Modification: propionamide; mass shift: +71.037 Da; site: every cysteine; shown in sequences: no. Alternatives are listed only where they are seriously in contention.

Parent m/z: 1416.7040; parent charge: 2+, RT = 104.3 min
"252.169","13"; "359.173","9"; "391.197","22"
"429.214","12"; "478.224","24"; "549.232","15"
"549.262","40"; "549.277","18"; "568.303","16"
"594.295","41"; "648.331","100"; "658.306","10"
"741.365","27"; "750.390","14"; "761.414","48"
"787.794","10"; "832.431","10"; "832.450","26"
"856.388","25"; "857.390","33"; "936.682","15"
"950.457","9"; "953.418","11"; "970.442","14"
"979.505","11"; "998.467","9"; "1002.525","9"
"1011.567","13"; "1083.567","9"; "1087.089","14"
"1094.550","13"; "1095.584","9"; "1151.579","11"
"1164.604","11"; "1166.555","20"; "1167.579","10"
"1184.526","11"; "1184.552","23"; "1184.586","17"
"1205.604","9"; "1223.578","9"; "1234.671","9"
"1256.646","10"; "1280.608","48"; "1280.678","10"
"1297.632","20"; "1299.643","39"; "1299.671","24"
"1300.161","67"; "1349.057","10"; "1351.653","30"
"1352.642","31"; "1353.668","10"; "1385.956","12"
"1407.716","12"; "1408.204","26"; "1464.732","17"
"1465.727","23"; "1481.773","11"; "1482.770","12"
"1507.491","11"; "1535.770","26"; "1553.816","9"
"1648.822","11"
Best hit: FSPYVFN(deam)GGTILAIAGEDFAIVASDTR
Match confidence: near certain, 98%
PTMs: deamidation on N7
Calculated monoisotopic mass: 2831.4018 Da
Explained intensity: 62%
Cleavages seen: 19 of 26
Protein's organism: Homo sapiens
Observed mass: 2831.393 Da
Order taken from the database: F1-S2, P3-V5, T10-I11, D25-R27
Assignments:
| m/z | ion |
|---|---|
| 391.197 | y3 |
| 478.224 | y4 |
| 549.262 | y5 |
| 594.295 | b5 |
| 648.331 | y6 |
| 741.365 | b6 |
| 761.414 | y7 |
| 832.450 | y8 |
| 856.388 | b7 |
| 953.418 | b9-NH3 |
| 970.442 | b9 |
| 979.505 | y9 |
| 1094.550 | y10 |
| 1166.555 | b11-H2O |
| 1184.552 | b11 |
| 1223.578 | y11 |
| 1280.608 | y12 |
| 1297.632 | b12 |
| 1299.671 | y25(2+) |
| 1300.161 | y25(2+) 13C |
| 1351.653 | y13 |
| 1407.716 | parent-H2O(2+) |
| 1408.204 | parent-NH3(2+) |
| 1464.732 | y14 |
| 1465.727 | y14 13C |
| 1481.773 | b14 |
| 1482.770 | b14 13C |
| 1535.770 | y15 |
| 1648.822 | y16 |

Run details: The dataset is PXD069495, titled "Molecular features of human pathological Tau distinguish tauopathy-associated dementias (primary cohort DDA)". Species: Homo sapiens. The proteins were cleaved with trypsin. Measured on timsTOF Pro.